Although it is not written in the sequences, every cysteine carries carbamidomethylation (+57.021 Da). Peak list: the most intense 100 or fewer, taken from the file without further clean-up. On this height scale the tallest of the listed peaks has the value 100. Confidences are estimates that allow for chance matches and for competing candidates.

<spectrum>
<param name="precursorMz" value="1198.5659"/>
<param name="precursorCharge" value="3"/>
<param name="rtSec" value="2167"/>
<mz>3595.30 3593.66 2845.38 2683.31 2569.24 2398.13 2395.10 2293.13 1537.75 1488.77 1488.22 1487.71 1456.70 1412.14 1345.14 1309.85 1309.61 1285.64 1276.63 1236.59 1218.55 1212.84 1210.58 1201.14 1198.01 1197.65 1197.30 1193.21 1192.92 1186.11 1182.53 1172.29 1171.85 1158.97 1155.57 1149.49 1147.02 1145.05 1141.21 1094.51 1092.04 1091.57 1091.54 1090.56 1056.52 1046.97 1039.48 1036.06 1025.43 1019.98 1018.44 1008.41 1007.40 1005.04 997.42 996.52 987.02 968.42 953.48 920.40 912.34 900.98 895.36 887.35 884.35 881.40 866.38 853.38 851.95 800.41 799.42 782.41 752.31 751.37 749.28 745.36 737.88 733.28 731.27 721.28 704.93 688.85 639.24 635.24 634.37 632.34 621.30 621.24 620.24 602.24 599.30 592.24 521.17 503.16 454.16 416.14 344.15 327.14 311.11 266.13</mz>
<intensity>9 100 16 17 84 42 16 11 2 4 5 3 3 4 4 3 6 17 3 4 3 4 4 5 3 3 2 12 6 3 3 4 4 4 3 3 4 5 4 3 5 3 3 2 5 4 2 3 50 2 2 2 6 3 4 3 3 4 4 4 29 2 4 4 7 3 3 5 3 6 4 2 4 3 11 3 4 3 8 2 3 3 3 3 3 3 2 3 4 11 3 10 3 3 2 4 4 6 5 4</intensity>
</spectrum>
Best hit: no reliable match

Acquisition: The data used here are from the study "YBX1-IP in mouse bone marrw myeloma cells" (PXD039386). The biological material was derived from Mus musculus. Digestion of the proteins employed trypsin. Instrument and fragmentation method: Q Exactive HF, CID.